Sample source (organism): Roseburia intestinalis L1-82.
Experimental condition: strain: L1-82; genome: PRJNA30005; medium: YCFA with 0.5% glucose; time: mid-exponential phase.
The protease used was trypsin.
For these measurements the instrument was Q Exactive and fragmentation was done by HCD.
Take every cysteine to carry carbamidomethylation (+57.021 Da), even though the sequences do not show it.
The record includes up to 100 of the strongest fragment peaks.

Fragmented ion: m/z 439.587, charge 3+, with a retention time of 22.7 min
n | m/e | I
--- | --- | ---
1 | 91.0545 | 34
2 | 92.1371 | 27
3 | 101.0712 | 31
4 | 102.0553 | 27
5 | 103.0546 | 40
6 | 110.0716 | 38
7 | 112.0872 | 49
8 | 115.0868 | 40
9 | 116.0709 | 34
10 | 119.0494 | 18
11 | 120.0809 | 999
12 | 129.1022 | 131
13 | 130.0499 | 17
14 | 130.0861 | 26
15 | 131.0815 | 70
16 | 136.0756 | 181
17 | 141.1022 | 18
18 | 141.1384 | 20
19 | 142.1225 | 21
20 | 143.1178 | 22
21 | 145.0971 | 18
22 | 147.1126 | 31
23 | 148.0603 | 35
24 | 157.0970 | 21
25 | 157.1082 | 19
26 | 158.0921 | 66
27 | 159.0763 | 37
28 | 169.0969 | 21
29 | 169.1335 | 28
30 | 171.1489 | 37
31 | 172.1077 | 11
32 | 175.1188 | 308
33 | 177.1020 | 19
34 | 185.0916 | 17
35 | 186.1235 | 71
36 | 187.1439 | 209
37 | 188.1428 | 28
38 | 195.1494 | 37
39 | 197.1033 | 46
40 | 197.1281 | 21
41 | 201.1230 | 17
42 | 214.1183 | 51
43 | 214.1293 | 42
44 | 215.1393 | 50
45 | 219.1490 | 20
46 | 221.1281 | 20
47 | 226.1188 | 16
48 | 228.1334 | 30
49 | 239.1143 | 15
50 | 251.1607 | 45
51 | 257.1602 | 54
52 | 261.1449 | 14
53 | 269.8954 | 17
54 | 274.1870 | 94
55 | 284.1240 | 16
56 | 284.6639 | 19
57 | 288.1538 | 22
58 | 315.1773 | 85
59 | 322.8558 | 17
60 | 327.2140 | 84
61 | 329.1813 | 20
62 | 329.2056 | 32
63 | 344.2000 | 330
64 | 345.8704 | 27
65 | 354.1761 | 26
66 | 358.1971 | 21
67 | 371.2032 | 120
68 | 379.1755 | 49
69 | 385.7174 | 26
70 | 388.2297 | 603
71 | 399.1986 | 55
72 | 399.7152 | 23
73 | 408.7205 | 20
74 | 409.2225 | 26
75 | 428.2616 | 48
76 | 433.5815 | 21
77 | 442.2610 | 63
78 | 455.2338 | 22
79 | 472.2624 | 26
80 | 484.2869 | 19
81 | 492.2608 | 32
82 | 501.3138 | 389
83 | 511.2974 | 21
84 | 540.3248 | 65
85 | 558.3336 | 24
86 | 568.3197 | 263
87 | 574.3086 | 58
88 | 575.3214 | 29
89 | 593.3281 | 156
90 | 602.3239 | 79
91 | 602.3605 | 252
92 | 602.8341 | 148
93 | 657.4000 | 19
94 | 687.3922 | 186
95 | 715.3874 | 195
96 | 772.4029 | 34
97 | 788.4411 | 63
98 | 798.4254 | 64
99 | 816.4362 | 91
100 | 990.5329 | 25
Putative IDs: {"LGRPSGFTINVR": "99%"}
Mods: none; Molecular formula: C58H97N19O16; Calculated mass: 1315.7361 Da; Explained intensity: 66%; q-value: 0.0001; Source protein: Formate--tetrahydrofolate ligase (fhs, C7GE64); Position in protein: 500-511; Protein's organism: Roseburia intestinalis; Precursor neutral mass: 1315.739 Da; Order not fixed by the main ion series: L1-R3, P4-S5
Fragment assignments: 112.0872 is R-NH3 immonium; 120.0809 is F immonium; 143.1178 is a2; 157.0970 is internal-PS-CO; 157.1082 is y1-H2O; 158.0921 is y1-NH3; 175.1188 is y1; 185.0916 is internal-PS; 186.1235 is internal-NV-CO; 187.1439 is internal-TI-CO; 197.1281 is internal-TI-H2O; 214.1183 is internal-NV; 214.1293 is internal-GR; 215.1393 is internal-TI; 228.1334 is internal-IN; 251.1607 is y4 2+; 257.1602 is y2-NH3; 274.1870 is y2; 284.6639 is b6 2+; 327.2140 is b3; 329.1813 is internal-TIN; 358.1971 is b7 2+; 371.2032 is y3-NH3; 388.2297 is y3; 399.7152 is b8-H2O 2+; 408.7205 is b8 2+; 433.5815 is p-H2O 3+; 484.2869 is y4-NH3; 501.3138 is y4; 511.2974 is b5; 540.3248 is a6; 568.3197 is b6; 593.3281 is y11-H2O 2+; 602.3605 is y5; 687.3922 is a7; 715.3874 is b7; 788.4411 is y7-H2O; 798.4254 is b8-H2O; 816.4362 is b8; 990.5329 is y9